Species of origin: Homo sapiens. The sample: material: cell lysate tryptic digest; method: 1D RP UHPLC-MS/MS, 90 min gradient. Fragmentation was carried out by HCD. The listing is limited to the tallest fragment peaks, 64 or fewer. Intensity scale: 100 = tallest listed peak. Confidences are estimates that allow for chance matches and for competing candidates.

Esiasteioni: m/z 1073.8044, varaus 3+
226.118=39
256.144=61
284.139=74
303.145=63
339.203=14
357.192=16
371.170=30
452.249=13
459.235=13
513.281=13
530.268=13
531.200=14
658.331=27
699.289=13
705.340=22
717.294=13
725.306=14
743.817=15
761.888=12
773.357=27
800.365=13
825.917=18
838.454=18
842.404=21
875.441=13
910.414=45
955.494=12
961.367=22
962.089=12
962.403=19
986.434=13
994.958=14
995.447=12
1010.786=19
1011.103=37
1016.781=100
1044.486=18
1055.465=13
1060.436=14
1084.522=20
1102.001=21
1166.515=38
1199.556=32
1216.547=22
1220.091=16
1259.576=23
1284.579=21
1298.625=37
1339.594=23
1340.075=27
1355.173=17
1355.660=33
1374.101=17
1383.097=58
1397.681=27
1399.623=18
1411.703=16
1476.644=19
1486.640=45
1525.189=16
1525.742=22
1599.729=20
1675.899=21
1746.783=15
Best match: GLPWSC[+57.0215]SVEDVQNFLSDC[+57.0215]TIHDGAAGVHF at M+1, probable
Modifications: carbamidomethylation on C6 and carbamidomethylation on C18
Monoisotopic mass: 3217.4233 Da
From protein: Heterogeneous nuclear ribonucleoprotein F (HNRNPF, P52597)
Location: 17-45
Species: Homo sapiens
Residues the ladder does not order: G1-L2, P3-W4, S7-V8, Q12-N13, C18-I20, G23-A24, G26-V27, H28-F29
Fragment annotation: {"303.145": "y2", "371.170": "internal PWS", "459.235": "y4", "530.268": "y5", "531.200": "internal PWSC[+57.0215]", "658.331": "y7", "743.817": "y14 2+", "773.357": "y8", "800.365": "y15 2+", "910.414": "y9", "986.434": "y18-NH3 2+", "994.958": "y18 2+", "1016.781": "y27 3+", "1044.486": "y19 2+", "1102.001": "y20 2+", "1166.515": "y21 2+", "1259.576": "y23 2+", "1284.579": "y12", "1339.594": "y24 2+", "1374.101": "y25-H2O 2+", "1383.097": "y25 2+", "1399.623": "y13", "1486.640": "y14", "1599.729": "y15", "1746.783": "y16"}